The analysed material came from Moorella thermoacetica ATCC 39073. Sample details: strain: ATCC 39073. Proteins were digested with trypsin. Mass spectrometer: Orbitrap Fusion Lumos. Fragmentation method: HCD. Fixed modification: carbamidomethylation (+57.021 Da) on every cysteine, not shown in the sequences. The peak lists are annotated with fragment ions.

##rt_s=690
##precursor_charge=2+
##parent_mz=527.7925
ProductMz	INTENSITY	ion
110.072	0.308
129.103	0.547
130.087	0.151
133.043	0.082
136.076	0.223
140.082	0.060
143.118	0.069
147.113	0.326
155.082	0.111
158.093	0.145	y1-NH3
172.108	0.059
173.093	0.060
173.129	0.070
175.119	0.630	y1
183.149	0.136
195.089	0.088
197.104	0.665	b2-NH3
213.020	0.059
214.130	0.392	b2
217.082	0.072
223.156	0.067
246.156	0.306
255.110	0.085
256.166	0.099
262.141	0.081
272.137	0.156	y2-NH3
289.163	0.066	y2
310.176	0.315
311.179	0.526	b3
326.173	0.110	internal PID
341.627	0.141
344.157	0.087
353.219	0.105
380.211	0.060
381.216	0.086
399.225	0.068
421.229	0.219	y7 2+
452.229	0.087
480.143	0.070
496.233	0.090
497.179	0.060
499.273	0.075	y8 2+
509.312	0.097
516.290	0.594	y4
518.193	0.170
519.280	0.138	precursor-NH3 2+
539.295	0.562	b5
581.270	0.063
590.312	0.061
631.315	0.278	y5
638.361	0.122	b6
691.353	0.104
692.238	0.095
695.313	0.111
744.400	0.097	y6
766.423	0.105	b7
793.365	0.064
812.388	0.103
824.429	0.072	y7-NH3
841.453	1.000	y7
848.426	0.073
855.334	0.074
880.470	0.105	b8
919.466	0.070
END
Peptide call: GRPIDVQNR (99%)
PTMs: none
Error: +2.4 ppm
Intensity explained: 53%
Cleavages seen: 8 of 8
Observed mass: 1053.570 Da